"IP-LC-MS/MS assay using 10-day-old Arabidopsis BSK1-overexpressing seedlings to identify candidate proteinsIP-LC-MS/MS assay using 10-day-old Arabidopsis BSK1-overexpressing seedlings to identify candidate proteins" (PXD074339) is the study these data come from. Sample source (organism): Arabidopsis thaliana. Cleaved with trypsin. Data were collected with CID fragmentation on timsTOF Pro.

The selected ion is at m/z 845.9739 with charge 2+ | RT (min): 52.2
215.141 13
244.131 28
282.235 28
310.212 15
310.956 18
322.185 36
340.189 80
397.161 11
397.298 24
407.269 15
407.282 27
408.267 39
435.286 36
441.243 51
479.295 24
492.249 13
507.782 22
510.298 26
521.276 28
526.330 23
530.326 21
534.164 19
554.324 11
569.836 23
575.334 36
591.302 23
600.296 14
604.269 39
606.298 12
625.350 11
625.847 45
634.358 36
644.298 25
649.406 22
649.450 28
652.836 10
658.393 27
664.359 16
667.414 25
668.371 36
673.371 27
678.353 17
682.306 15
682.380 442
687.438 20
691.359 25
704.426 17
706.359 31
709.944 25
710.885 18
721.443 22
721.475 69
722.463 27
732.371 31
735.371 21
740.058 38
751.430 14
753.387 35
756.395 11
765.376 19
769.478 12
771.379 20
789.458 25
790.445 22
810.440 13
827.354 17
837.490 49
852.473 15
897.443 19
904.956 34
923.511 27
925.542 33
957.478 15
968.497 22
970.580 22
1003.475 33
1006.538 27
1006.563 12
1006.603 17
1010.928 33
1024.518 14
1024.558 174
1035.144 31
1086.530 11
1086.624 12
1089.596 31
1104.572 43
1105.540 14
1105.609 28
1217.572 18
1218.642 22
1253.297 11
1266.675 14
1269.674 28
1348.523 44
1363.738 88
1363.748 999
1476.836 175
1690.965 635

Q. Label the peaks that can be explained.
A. 407.269 (y3 +FLK) | 721.443 (y5 +KW) | 923.511 (y7 +SD) | 1024.558 (y8 +T) | 1266.675 (y10 +EI) | 1363.738 (y11 +P) | 682.380 (y11(2+)) | 1476.836 (y12 +I) | 215.141 (b2 +IT) | 554.324 (b5 +IPE) | 667.414 (b6 +I) | 704.426 (y5-NH3) | 1006.538 (y8-H2O) | 673.371 (y11-H2O(2+)) | 310.212 (b3-H2O) | 649.406 (b6-H2O) | 837.490 (b8-H2O) | 526.330 (a5) | 1690.965 (p) | 340.189 (int. IPE) | 441.243 (int. TIPE)

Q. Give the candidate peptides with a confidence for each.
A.
1. ITIPEITSDKWFLK (confident)